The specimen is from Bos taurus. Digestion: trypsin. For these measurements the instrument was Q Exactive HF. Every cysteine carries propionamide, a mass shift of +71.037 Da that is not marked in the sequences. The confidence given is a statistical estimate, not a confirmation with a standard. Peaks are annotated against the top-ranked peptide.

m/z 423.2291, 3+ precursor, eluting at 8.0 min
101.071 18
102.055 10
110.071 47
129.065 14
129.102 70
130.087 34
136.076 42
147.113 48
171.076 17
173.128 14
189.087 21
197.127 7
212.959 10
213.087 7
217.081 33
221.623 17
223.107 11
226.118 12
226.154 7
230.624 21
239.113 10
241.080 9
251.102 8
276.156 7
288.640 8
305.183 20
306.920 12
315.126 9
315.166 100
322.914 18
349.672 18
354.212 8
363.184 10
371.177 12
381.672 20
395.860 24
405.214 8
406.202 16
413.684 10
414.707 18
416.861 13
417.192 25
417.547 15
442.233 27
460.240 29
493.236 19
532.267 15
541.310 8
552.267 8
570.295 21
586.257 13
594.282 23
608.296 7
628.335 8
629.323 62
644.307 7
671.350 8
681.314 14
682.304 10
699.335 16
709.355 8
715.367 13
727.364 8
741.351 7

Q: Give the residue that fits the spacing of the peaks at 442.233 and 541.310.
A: Gap: 99.077 | Match: valine (V) | Residue mass: 99.068

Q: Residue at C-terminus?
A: Lysine, i.e. K.

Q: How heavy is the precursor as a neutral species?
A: Neutral mass = 3 × (m/z − 1.00728) = 1266.665 Da.

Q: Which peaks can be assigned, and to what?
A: 101.071 (immonium Q) | 110.071 (immonium H) | 129.102 (y1-H2O+) | 130.087 (y1-NH3+) | 147.113 (y1+) | 221.623 (y4++) | 226.154 (b2+) | 305.183 (y3+) | 349.672 (y7-NH3++) | 354.212 (b3+) | 405.214 (b8-NH3++) | 417.547 (precursor-NH3+++) | 442.233 (y4+) | 541.310 (y5+) | 570.295 (y11++) | 628.335 (y6+) | 709.355 (b7-H2O+) | 715.367 (y7+) | 727.364 (b7+)

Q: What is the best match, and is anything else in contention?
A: KPQAQSSVHTGK [0.99]
Likely also present: YSTSGSSR (2+), giving 251.102 (b2+) | 406.202 (y4+) | 493.236 (y5+) | 594.282 (y6+) | 681.314 (y7+)